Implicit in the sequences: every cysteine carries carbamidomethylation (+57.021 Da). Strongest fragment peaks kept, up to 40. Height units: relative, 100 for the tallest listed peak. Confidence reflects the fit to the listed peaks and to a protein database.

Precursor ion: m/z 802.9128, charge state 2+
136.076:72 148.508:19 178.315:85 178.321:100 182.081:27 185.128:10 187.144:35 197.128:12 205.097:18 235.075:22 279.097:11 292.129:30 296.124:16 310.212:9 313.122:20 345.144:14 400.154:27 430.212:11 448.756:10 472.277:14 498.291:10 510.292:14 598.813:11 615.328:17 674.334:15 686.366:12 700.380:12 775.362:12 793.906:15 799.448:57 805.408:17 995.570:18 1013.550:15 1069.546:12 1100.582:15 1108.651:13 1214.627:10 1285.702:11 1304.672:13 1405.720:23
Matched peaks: y2 at 292.129, y12 at 1405.720, y1 at 205.097, y10-H2O^2 at 615.328, y8 at 1013.550, y9 at 1100.582, precursor-H2O^2 at 793.906, y11 at 1304.672, b10-NH3 at 1069.546, b11-H2O^2 at 598.813, b11 at 1214.627
Rank 1: QATGFSPRQIQVSW
Probability: 99%
Elemental formula: C72H109N21O21; Species: Homo sapiens; Measured neutral mass: 1603.811 Da; Specificity: one end was not made by the enzyme

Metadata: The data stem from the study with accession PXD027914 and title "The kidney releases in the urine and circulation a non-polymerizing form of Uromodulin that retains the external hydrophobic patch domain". Material from Homo sapiens was analysed. Sample details: method: Orbitrap Fusion Lumos, chymotrypsin digest, EThcD. The digestion used chymotrypsin. Tandem mass spectra were obtained by HCD.